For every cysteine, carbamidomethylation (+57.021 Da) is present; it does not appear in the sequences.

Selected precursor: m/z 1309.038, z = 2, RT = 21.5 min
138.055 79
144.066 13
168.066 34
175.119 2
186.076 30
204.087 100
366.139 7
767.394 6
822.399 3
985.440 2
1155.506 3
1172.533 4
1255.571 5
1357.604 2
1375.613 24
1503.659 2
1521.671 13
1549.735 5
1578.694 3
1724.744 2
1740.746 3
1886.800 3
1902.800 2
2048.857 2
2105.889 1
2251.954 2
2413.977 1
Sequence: none found
Measured neutral mass: 2616.061 Da

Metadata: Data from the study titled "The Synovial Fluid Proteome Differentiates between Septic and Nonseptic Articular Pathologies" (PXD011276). Species: Equus caballus. Experimental condition: material: synovial fluid; health: osteoarthritis; extract: ProteoMiner low-abundance protein enrichment, on-bead tryptic digest. Proteolysis was carried out with trypsin. Spectrometer: Q Exactive.